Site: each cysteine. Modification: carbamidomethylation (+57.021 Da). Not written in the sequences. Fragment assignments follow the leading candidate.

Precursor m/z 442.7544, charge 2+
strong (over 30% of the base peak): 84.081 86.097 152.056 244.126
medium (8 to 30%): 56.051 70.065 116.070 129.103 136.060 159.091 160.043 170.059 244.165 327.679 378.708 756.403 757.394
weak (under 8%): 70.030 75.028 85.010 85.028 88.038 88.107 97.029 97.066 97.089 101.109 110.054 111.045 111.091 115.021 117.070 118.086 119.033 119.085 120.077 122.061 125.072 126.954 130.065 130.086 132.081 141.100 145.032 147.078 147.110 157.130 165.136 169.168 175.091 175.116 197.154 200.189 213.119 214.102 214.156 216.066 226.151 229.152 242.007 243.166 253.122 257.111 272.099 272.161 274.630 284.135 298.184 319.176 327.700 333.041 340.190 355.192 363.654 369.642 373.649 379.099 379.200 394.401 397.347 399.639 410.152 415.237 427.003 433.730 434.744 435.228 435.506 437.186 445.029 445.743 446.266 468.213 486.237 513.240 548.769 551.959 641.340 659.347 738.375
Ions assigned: no assignments
Best candidate: no confident match
Precursor neutral mass: 883.494 Da

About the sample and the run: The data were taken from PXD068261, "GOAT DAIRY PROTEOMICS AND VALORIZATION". The sample was obtained from Capra hircus. Sample conditions: strain: Murciano-Granadina; material: mature milk whey; time: full lactation; method: reversed-phase LC-MS/MS, positive mode, Q-TOF. The enzyme used for digestion was trypsin.